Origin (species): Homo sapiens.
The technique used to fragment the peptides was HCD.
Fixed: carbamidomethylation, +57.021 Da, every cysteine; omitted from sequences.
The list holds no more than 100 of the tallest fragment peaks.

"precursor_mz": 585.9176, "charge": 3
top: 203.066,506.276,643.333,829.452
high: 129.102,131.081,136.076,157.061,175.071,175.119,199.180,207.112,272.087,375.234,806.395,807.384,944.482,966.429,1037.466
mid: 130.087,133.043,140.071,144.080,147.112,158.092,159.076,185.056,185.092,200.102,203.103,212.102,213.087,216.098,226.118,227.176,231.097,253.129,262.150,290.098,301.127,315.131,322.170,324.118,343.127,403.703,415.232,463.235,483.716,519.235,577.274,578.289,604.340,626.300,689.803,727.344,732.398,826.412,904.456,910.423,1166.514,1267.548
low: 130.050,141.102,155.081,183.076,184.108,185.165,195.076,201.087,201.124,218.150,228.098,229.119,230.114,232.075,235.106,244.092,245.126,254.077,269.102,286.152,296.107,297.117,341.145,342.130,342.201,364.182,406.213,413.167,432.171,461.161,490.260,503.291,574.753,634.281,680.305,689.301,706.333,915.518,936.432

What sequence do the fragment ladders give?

The precursor, m/z 585.9176 with charge state 3+, has neutral mass 1754.731 Da.

y ladder as read from the C-terminus, with water plus a proton (19.018) as the base:
y1 175.119: +156.101 = R
y2 262.150: +87.031 = S
y3 375.234: +113.084 = L/I
y4 506.276: +131.042 = M
y5 643.333: +137.057 = H
y6 806.395: +163.062 = Y
y7 966.429: +160.034 = C(+57.02)
y8 1037.466: +71.037 = A
y9 1166.514: +129.048 = E
y10 1267.548: +101.034 = T
The whole peptide (MH+) lies 488.19 above the last y ion, matching unidentified residues

b ladder from the N-terminus, baseline proton = 1.007:
b2 203.066: +202.059 = possibly A + M, or D + S
b3 290.098: +87.032 = S

Across the two ladders, b 290.098 to the complement of y 1267.548: 199.10 = possibly A + Q

What the steps support is [202.059 Da]S[199.10 Da]TEACYHMLSR; they leave the rest open. Read L as L or I.

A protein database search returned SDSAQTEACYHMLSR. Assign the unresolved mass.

SD accounts for the 202.059 gap (calc. 202.059).
AQ accounts for the 199.10 gap (calc. 199.096).
Peptide mass: 1754.735 Da (calculated).

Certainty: almost certain
Peak identities:
mz,ion
175.119,y1
262.150,y2
375.234,y3
506.276,y4
643.333,y5
322.170,y5^2+
806.395,y6
403.703,y6^2+
966.429,y7
483.716,y7^2+
1037.466,y8
519.235,y8^2+
1166.514,y9
1267.548,y10
634.281,y10^2+
203.066,b2
290.098,b3
158.092,y1-NH3
245.126,y2-NH3
626.300,y5-NH3
574.753,y9-H2O^2+
689.301,y11-H2O^2+
689.803,y11-NH3^2+
185.056,b2-H2O
272.087,b3-H2O
343.127,b4-H2O
175.071,a2
131.081,int(SA-CO)
159.076,int(SA)
183.076,int(EA-H2O)
200.102,int(AQ)
201.087,int(EA)
201.124,int(LS)
203.103,int(TE-CO)
212.102,int(QT-H2O)
213.087,int(TE-H2O)
230.114,int(QT)
231.097,int(TE)
232.075,int(AC)
301.127,int(YH)
432.171,int(YHM)
461.161,int(CYH)
133.043,imm C(cam)
136.076,imm Y